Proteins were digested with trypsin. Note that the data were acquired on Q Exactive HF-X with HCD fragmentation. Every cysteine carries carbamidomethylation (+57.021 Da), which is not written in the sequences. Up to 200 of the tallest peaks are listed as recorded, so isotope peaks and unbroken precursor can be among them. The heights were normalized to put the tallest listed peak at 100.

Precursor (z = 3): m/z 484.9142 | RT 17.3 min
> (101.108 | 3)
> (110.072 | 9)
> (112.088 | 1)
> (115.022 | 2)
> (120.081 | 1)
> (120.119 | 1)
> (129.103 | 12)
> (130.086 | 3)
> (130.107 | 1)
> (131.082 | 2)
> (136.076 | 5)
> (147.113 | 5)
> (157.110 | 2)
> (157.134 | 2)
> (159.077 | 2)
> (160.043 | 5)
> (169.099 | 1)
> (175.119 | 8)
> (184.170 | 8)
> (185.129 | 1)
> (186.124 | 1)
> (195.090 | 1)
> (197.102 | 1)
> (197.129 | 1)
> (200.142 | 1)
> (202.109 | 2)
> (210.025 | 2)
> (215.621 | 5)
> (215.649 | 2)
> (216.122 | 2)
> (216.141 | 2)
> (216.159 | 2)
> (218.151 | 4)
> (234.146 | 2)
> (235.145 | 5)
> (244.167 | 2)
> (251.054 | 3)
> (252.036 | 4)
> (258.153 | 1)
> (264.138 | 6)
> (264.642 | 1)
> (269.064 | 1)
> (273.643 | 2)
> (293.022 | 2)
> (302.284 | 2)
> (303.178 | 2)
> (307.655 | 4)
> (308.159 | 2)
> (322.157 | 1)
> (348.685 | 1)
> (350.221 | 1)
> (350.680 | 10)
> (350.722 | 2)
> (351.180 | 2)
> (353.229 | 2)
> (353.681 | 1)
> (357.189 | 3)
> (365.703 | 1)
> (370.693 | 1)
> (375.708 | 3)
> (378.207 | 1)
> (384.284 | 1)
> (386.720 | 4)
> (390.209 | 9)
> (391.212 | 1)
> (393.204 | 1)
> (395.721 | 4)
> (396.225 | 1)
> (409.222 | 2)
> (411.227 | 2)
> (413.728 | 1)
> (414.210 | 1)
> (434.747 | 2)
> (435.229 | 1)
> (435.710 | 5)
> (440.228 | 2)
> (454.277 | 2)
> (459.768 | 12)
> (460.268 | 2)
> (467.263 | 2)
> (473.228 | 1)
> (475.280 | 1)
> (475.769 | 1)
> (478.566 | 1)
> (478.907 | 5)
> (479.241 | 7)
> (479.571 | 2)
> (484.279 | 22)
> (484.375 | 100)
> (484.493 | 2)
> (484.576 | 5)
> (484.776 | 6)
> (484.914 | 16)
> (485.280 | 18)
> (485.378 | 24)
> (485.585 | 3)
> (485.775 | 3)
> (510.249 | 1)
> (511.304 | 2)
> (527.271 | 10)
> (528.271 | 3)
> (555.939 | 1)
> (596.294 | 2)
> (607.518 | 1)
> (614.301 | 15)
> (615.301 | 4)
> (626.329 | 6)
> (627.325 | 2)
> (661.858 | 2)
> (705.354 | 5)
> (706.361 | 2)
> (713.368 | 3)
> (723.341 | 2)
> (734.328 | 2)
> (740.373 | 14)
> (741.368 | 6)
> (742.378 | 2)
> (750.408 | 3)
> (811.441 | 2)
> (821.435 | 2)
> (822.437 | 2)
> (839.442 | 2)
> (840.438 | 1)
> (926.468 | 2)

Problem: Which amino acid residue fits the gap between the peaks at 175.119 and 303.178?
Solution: Observed difference: 128.059. Matching residue: glutamine (Q). Residue mass: 128.059.

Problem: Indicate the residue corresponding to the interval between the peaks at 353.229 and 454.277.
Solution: Measured gap 101.048 versus residue mass 101.048: a match to threonine (T).

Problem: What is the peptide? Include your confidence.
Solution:
  RPVTGN(deam)NVSHSQR | very high

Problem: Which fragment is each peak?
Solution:
175.119  y1
303.178  y2
390.209  y3
527.271  y4
264.138  y4 2+
614.301  y5
307.655  y5 2+
713.368  y6
357.189  y6 2+
414.210  y7 2+
353.229  b3
454.277  b4
511.304  b5
626.329  b6
740.373  b7
370.693  b7 2+
839.442  b8
926.468  b9
157.110  y1-H2O
510.249  y4-NH3
596.294  y5-H2O
723.341  b7-NH3
821.435  b8-H2O
811.441  a8
478.907  p-H2O 3+
479.241  p-NH3 3+
484.914  p 3+
110.072  immonium H
112.088  immonium R-NH3
264.642  y4 2+ M+1
308.159  y5 2+ M+1
391.212  y3 M+1
479.571  p-NH3 3+ M+1
528.271  y4 M+1
615.301  y5 M+1
822.437  b8-H2O M+1
840.438  b8 M+1

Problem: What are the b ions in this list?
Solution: b3, b4, b5, b6, b7, b8 and b9.

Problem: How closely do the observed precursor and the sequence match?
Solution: -1.5 ppm, based on a calculated m/z of 484.9149.

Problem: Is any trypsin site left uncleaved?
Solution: Zero.